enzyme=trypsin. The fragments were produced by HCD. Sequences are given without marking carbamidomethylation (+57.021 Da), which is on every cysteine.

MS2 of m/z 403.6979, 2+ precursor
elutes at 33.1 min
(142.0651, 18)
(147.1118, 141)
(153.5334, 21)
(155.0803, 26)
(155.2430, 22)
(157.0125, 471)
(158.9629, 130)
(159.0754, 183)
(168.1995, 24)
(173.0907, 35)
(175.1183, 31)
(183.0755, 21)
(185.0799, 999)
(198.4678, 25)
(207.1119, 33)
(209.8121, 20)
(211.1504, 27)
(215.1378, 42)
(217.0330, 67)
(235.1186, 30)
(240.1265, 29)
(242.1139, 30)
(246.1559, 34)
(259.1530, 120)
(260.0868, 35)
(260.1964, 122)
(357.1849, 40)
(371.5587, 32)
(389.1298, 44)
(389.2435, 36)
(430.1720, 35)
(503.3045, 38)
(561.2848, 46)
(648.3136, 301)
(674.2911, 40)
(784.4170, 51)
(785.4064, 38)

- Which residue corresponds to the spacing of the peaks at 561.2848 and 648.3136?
  Gap: 87.0288 | Match: serine (S) | Residue mass: 87.0320

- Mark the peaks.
  147.1118 (y1) | 260.1964 (y2) | 389.2435 (y3) | 561.2848 (y5) | 648.3136 (y6) | 159.0754 (b2) | 260.0868 (int(SGD)) | 389.1298 (int(SGDE))

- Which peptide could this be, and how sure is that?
  1. SASGDELK | 99%